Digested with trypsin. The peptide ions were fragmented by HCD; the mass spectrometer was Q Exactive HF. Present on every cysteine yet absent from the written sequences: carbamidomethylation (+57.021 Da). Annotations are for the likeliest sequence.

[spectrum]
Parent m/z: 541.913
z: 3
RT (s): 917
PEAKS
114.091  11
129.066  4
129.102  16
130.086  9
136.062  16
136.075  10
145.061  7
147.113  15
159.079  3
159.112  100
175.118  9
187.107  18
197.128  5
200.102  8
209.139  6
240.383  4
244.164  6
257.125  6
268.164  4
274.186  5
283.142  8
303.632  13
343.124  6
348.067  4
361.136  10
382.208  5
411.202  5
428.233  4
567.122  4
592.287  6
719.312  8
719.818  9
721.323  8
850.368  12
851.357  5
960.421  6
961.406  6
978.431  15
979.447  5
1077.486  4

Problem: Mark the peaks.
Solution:
147.113,y1
592.287,y4
721.323,y5
850.368,y6
978.431,y7
1077.486,y8
719.312,y12 2+
187.107,b2
129.102,y1-H2O
130.086,y1-NH3
960.421,y7-H2O
961.406,y7-NH3
159.112,a2
145.061,internal SG
361.136,internal SGTD
719.818,y12 2+ iso1

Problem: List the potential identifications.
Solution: SVSGTDVQEECREK
Confidence: 99%
Could also be: none close